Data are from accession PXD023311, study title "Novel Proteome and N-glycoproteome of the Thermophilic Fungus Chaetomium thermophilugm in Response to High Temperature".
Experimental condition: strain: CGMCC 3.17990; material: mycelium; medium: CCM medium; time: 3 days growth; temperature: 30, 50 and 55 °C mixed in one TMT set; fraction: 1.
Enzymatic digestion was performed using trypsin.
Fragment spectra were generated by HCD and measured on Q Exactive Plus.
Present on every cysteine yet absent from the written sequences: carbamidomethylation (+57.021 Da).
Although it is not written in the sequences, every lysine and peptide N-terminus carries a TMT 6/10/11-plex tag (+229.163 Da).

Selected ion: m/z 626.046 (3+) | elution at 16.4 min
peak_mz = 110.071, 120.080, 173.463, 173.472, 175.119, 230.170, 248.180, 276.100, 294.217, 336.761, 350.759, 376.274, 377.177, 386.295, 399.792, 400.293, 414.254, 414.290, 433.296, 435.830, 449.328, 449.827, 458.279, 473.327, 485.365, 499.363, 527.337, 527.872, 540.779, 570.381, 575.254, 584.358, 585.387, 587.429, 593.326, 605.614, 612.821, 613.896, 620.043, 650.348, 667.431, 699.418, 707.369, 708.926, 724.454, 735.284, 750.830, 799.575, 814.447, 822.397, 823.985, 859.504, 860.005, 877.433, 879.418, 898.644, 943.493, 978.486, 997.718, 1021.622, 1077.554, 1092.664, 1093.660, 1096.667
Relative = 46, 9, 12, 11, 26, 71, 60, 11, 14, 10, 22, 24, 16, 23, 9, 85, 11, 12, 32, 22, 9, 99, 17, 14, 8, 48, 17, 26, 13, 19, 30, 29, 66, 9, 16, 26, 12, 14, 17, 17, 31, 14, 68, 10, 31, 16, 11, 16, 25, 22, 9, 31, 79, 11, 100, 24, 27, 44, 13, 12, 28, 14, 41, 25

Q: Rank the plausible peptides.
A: KIVVVGDGGCGK
Reliability: 0.99

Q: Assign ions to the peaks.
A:
m/z 376.274: y1
m/z 433.296: y2
m/z 593.326: y3
m/z 650.348: y4
m/z 707.369: y5
m/z 822.397: y6
m/z 879.418: y7
m/z 978.486: y8
m/z 1077.554: y9
m/z 587.429: b1
m/z 294.217: b1++
m/z 350.759: b2++
m/z 799.575: b3
m/z 400.293: b3++
m/z 898.644: b4
m/z 449.827: b4++
m/z 997.718: b5
m/z 499.363: b5++
m/z 527.872: b6++
m/z 585.387: b7++
m/z 613.896: b8++
m/z 620.043: prec-H2O+++
m/z 230.170: whole tag

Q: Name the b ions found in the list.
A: b1, b2, b3, b4, b5, b6, b7 and b8.

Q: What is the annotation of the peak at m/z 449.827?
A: It is b4++ at m/z 449.827: the first 4 residues (KIVV), charge 2+.

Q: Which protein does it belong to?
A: Uncharacterized protein (CTHT_0006440, G0RYE8, Chaetomium thermophilum), residues 73 to 84.